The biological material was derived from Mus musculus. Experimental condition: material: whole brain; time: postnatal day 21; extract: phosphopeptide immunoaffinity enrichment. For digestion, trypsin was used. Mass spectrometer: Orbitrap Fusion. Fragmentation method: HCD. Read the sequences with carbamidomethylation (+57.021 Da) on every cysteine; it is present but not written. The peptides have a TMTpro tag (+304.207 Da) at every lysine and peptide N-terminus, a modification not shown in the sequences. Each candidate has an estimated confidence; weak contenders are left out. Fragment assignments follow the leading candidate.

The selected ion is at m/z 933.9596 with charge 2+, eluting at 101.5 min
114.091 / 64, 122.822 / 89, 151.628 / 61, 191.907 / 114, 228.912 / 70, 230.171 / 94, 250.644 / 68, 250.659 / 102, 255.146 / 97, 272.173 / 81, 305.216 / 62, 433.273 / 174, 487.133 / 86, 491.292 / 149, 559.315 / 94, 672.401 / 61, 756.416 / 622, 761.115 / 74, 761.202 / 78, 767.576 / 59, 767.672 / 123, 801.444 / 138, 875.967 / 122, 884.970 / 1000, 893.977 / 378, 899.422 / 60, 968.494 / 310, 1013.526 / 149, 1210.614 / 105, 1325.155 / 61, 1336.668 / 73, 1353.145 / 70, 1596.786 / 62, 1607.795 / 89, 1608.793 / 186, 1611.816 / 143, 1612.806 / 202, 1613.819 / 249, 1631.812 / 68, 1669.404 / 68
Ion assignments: y2 +PR at 272.173 | y6 at 756.416 | y8 +PD at 968.494 | y10 +LE at 1210.614 | b1 +Q at 433.273 | b5 at 899.422 | y2-17 at 255.146 | y12-98 at 1336.668 | b3-98 at 559.315 | b4-98 at 672.401 | b5-98 at 801.444 | b7-98 at 1013.526 | parent-98^2 at 884.970 | intact tag at 305.216
Plausible peptides:
- QGS[Phospho]LEPDWGLQPR [confident]
Error: +2.6 ppm | Explained intensity: 51% | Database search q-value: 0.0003 | Protein match: Transmembrane protein C16orf54 homolog (Q8C708) | Protein's organism: Mus musculus | Measured neutral mass: 1865.905 Da | Residues whose order the peaks leave open: G2-S3, L4-E5, P6-D7, W8-Q11, P12-R13